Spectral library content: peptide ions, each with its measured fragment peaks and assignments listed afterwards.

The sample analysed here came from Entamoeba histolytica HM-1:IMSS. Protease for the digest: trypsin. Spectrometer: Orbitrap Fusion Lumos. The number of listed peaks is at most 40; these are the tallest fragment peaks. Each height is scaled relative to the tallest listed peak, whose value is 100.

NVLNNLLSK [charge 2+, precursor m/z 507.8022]
110.071 6
120.081 16
127.087 7
129.066 6
129.102 14 y1-H2O
130.086 6 y1-NH3
136.076 21
141.102 13
147.113 11 y1
165.055 8
169.097 14
173.128 5 int. LS-CO
182.081 15
185.165 3
186.124 100 a2
201.123 22 int. LS
214.119 22 b2
228.134 6 int. LN
229.093 7 int. NN
229.118 3
234.145 13 y2
244.093 6
244.213 8
253.119 4
294.148 4
300.203 3
327.203 4 b3
342.177 19 int. LNN
347.229 11 y3
391.161 4
427.266 5
455.261 11 int. LNNL
460.314 4 y4
574.356 6 y5
688.398 20 y6
722.372 4
784.462 4 y7-NH3
786.368 4
801.481 55 y7
910.535 16
Estimated probability: 99%

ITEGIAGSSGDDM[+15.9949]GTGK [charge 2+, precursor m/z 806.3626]
187.071 9 int. EG
187.144 25 a2
197.129 26 b2-H2O
204.135 7 y2
215.139 27 b2
231.098 10 int. TE
254.151 7
272.160 7
283.202 7
288.119 34 int. TEG
300.156 10 int. EGI
326.171 12 b3-H2O
353.181 7
362.203 7 y4
373.208 24 a4
383.193 14 b4-H2O
401.203 46 b4
454.231 12
472.242 14
486.291 20 a5
496.277 12 b5-H2O
509.239 19 y5
514.289 10 b5
624.274 6
742.377 7
796.317 18 y8
819.349 8 y9-CH4SO
883.348 17 y9
906.382 11 y10-CH4SO
963.401 42 y11-CH4SO
970.375 13 y10
1009.390 12 y11-H2O
1027.400 79 y11
1034.437 52 y12-CH4SO
1080.425 11 y12-H2O
1098.434 100 y12
1204.542 8 y14-CH4SO
1211.521 6 y13
1268.545 16 y14
1397.587 9 y15
Estimated probability: 99%

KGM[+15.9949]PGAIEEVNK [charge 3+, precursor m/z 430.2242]
136.076 18
144.081 10
147.113 22 y1
149.045 12
157.133 4
167.055 12
175.119 9
201.612 12
208.953 50
210.950 18
226.119 13 int. PGA
244.118 13 b5^2
244.213 21
246.181 5
259.092 8
261.156 24 y2
267.116 8
300.204 5
318.922 6
320.919 11
333.159 22 b3
341.017 8
342.018 22
343.014 7
344.976 4
359.028 37
360.029 100
360.224 9 y3
361.026 40
407.759 6
415.037 5
471.257 5 y4-H2O
487.233 12 b5
489.267 9 y4
494.272 19 b6-CH4SO
558.269 36 b6
600.297 9 y5-H2O
618.309 26 y5
671.354 5 b7
731.393 6 y6
Estimated probability: 99%

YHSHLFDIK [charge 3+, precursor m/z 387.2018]
121.084 7
129.102 52 y1-H2O
130.086 47 y1-NH3
133.086 15
136.076 100 imm(Y)
147.113 63 y1
166.061 7
169.133 9
175.108 7
175.119 21
177.112 7
201.123 6
217.137 7
218.150 10
221.145 6
225.098 17 int. HS
232.141 24
244.213 32
249.116 10
260.197 40 y2
300.203 8
301.129 16 b2
369.172 18
371.228 10
376.188 11 int. LFD
418.205 17
450.704 8 b7^2
458.138 8
522.291 11 y4
525.220 12 b4
529.345 13
542.336 7
587.306 7
588.307 11
600.279 11
641.405 9
659.408 11
660.386 10
737.336 9
751.370 12
Estimated probability: 99%

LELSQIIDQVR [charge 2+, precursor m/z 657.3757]
147.113 18
159.092 6
161.092 6
173.128 9 int. LS-CO
175.119 20 y1
183.113 7 int. LS-H2O
183.149 6
187.144 6
200.139 18 int. QV-CO
201.124 26 int. LS
211.144 6
215.139 61 a2
216.098 15 int. SQ
228.134 13 int. QV
233.165 10
242.150 6 int. QI
243.134 100 b2
244.166 6
244.213 17
300.203 10
311.172 9 int. LSQ-H2O
329.182 13 int. LSQ
356.219 13 b3
402.246 24 y3
440.215 6
470.334 23
473.236 7
517.273 31 y4
630.357 68 y5
691.363 8
743.440 60 y6
854.474 13 y7-NH3
871.498 25 y7
940.523 6 y8-H2O
941.510 7 y8-NH3
958.530 86 y8
972.590 6
1071.615 49 y9
1085.672 6
1200.656 9 y10
Estimated probability: 99%

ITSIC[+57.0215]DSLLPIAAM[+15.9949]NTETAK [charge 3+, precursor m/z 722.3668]
159.092 15
173.129 17
183.149 98 int. LP-CO
186.087 23
187.144 32 a2
197.129 18 b2-H2O
201.124 17 y2-NH3
211.144 44 int. LP
215.139 30 b2
244.213 100
276.065 15 int. C[+57.0215]D
282.181 26 int. PIA
283.144 20
284.125 18
284.162 17 b3-H2O
300.203 53
319.198 17 y3
476.182 16 int. SIC[+57.0215]D
581.792 54 y11^2
614.362 60
663.331 26 y6
729.389 20 y14-H2O^2
741.323 16
746.368 14 y7-CH4SO
759.332 31 b7-H2O
777.339 15 b7
810.366 26 y7
817.404 28 y8-CH4SO
828.461 22
854.407 17
872.418 31 b8-H2O
881.403 49 y8
888.442 42 y9-CH4SO
890.429 27 b8
931.508 85
952.439 86 y9
1003.514 21 b9
1065.521 21 y10
1098.578 51 y11-CH4SO
1162.577 76 y11
Estimated probability: 99%